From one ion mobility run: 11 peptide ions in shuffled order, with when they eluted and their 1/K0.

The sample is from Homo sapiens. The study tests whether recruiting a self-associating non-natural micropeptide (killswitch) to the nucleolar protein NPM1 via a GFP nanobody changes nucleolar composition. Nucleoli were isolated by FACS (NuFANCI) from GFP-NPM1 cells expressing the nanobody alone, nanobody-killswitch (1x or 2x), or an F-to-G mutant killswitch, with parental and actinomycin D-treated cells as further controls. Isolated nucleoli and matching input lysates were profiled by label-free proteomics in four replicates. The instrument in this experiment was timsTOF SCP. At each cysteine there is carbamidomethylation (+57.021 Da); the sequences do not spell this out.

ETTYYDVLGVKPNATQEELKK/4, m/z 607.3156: 34.1 min, 1/K0 0.886
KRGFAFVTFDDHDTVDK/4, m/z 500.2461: 31.7 min, 1/K0 0.799
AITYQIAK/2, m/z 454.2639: 22.0 min, 1/K0 0.771
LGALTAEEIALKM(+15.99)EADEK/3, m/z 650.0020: 43.6 min, 1/K0 0.928
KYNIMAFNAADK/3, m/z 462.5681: 29.7 min, 1/K0 0.690
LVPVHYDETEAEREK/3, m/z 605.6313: 18.8 min, 1/K0 0.864
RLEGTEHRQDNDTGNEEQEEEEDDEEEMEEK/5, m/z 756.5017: 15.8 min, 1/K0 0.850
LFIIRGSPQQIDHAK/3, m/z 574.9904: 28.6 min, 1/K0 0.852
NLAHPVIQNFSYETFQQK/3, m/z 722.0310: 38.6 min, 1/K0 0.897
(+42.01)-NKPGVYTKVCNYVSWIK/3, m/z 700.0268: 46.2 min, 1/K0 0.886
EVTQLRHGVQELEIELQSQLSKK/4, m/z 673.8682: 47.2 min, 1/K0 0.905